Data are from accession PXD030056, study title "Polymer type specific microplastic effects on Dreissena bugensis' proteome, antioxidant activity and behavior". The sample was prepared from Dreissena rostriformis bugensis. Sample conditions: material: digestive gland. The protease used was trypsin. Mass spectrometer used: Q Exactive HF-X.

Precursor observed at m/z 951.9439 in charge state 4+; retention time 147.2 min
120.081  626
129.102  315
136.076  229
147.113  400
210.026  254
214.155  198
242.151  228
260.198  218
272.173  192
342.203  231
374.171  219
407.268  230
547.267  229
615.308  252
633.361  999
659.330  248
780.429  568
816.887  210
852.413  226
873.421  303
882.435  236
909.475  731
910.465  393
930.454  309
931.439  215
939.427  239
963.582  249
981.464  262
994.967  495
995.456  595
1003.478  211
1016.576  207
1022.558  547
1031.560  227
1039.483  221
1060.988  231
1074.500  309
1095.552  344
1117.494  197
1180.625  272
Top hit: QLGQHPTNEELRDMINEMDSDGNGTIEFPEFIK, probability 0.90
Formula: C162H250N44O58S2 | Calculated monoisotopic mass: 3803.7407 Da | Matched intensity: 54% | Cleavages seen: 10 of 32 | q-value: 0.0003 | Measured neutral mass: 3803.746 Da
Marked peaks: imm(F) = 120.081; y1-H2O = 129.102; y1 = 147.113; a2 = 214.155; b2 = 242.151; y2 = 260.198; internal EFP = 374.171; y3 = 407.268; b5-NH3 = 547.267; y5 = 633.361; y6 = 780.429; b15-NH3(2+) = 873.421; y7 = 909.475; b17-NH3(2+) = 994.967; b17(2+) = 1003.478; y8 = 1022.558; b10-NH3 = 1117.494; y10 = 1180.625